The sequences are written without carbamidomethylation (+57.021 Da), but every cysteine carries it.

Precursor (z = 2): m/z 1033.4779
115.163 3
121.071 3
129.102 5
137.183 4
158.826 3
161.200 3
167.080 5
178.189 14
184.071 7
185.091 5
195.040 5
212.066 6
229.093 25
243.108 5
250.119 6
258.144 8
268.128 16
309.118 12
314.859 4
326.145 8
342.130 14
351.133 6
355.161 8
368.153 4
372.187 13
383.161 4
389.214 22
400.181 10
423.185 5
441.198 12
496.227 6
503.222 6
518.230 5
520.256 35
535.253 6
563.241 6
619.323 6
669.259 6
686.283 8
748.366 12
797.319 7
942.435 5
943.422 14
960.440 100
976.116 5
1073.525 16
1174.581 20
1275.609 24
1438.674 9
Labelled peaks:
389.21: y3
520.26: y4
619.32: y5
748.37: y6
960.44: y8
1073.53: y9
1174.58: y10
1275.61: y11
1438.67: y12
229.09: b2
326.15: b3
129.10: y1-18
258.14: y2-17
372.19: y3-17
503.22: y4-17
942.44: y8-18
943.42: y8-17
212.07: b2-17
309.12: b3-17
167.08: internal-PS-18
185.09: internal-PS
243.11: internal-NQ
342.13: internal-PDE
400.18: internal-NPST
441.20: internal-PDEV
563.24: internal-PSTNY
686.28: internal-PDEVMN
Possible sequences:
- NNPSTNYTTLPDEVMNQK	99%
Molecular formula: C86H136N24O33S
Share of listed intensity explained: 76%
Backbone bonds with an ion: 11 of 17
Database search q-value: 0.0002
Neutral mass: 2064.941 Da
Order not shown by the fragments: S4-N6, P11-D12, N16-K18

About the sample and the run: Sample conditions: material: cells. Peptides were generated by digestion with trypsin. MS used: Orbitrap Fusion Lumos.